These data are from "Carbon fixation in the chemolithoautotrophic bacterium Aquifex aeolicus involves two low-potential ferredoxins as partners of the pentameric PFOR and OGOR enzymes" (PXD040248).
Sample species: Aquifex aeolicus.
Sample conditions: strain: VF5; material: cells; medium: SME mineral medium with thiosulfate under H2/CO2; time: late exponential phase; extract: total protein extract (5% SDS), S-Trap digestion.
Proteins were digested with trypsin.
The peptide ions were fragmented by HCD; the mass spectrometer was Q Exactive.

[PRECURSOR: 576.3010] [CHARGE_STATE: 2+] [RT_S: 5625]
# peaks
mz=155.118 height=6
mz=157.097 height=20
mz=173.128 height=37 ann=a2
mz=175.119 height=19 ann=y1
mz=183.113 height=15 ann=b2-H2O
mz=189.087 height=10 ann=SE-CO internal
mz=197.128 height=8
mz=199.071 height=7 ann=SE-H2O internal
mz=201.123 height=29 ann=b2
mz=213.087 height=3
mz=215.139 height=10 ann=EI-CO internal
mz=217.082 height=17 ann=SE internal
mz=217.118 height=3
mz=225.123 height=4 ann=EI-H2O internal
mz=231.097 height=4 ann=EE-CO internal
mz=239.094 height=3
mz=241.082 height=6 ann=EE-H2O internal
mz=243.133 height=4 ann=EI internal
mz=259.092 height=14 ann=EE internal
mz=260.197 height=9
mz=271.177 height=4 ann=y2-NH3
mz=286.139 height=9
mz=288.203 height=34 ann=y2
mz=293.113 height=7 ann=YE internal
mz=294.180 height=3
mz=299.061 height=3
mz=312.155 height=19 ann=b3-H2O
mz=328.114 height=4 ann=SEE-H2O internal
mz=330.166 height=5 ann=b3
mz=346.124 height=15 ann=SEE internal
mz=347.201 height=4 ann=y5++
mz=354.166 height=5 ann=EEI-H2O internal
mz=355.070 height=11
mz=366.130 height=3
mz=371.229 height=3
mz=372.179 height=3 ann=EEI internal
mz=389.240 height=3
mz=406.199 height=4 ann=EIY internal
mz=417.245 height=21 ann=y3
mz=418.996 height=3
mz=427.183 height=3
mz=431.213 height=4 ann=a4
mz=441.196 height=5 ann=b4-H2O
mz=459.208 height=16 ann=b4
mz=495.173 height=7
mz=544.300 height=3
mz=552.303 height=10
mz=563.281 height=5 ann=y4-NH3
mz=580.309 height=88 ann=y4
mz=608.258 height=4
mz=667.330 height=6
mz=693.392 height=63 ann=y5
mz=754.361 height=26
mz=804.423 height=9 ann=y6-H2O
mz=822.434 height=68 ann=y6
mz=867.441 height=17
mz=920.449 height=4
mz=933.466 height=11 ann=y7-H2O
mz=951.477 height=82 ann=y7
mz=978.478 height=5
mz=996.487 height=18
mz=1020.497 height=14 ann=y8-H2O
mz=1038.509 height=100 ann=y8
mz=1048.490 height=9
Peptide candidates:
1. LSEEIYELR	almost certain, 99%
Calculated monoisotopic mass: 1150.5870 Da | Precursor error: +0.4 ppm | Matched intensity: 79% | Bond coverage: 8 of 8 | Protein match: Uncharacterized protein aq_1476 (aq_1476, O67453) | Residues: 114-122 | Taxon: Aquifex aeolicus | Measured neutral mass: 1150.587 Da